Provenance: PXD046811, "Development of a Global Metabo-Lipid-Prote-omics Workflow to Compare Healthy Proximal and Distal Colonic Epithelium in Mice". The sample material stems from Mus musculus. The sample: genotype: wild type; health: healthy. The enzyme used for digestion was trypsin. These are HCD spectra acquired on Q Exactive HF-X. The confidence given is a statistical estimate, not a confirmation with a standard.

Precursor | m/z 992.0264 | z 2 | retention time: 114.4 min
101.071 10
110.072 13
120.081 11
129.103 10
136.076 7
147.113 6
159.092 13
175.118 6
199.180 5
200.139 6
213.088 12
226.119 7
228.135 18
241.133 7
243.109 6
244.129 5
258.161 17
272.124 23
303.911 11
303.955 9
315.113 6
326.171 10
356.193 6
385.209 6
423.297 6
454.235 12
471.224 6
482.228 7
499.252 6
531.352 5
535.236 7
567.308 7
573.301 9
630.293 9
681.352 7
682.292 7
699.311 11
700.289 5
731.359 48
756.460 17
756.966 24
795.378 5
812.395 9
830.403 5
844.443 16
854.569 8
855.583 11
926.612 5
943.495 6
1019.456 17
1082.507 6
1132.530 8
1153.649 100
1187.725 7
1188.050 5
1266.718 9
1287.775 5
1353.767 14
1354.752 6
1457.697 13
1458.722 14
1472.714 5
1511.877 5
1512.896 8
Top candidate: DGVINMSIPIVLPVSADDK (confidence 99%)
Mods: none
Precursor error: -0.6 ppm
Matched intensity: 41%
Bonds covered: 9 of 18
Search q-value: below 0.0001
Neutral mass: 1982.038 Da
Order not fixed by the main ion series: D1-V3, S7-I8, P9-V11, P13-V14, S15-D18
Assigned peaks: 147.11: y1; 535.24: y5; 731.36: y7; 844.44: y8; 1153.65: y11; 1353.77: y13; 272.12: b3; 385.21: b4; 499.25: b5; 630.29: b6; 830.40: b8; 129.10: y1-H2O; 482.23: b5-NH3; 699.31: b7-H2O; 812.40: b8-H2O; 244.13: a3; 423.30: internal IPIV
Further peaks fit a co-eluting peptide: INQDPQVM[+15.9949]LAPLISIALK, 2+, precursor 990.57. Ions: 228.14: b2; 356.19: b3; 471.22: b4; 531.35: y5; 854.57: y8